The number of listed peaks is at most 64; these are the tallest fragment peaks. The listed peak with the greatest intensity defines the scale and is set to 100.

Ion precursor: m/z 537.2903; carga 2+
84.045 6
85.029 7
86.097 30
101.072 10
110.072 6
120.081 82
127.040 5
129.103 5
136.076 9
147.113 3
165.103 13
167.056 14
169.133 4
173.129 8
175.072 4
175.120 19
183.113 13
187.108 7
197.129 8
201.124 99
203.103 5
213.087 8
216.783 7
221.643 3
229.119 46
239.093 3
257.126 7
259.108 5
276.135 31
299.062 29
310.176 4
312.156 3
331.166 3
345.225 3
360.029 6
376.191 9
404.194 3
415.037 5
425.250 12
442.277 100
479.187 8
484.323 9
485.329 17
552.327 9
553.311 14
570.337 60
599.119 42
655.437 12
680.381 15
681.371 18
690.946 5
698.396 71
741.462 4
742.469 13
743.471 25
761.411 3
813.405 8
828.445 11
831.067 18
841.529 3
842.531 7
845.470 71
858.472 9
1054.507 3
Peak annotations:
175.12,y1 +R
345.23,y3 +GL
442.28,y4 +P
221.64,y4++
570.34,y5 +Q
698.40,y6 +Q
845.47,y7 +F
229.12,b2 +DL
376.19,b3 +F
425.25,y4-NH3
553.31,y5-NH3
681.37,y6-NH3
828.45,y7-NH3
201.12,a2
257.13,internal QQ
276.14,internal FQ
404.19,internal FQQ
84.05,imm Q-NH3
86.10,imm L/I
101.07,imm Q
120.08,imm F
Match: DLFQQPGLR
Confidence: 99%
PTMs: none
Theoretical neutral mass: 1072.5665 Da
Precursor mass error: -0.5 ppm
Bonds covered: 6 of 8
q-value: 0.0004
Protein: Type II inositol 1,4,5-trisphosphate 5-phosphatase (INPP5B, P32019)
Position in protein: 849-857
Neutral mass: 1072.566 Da

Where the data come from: Organism(s): Homo sapiens. Sample conditions: extract: MHC class I immunoprecipitated peptides. Was there a digestion step? No, the peptides were measured without protease treatment. Instrument for these spectra: orbitrap.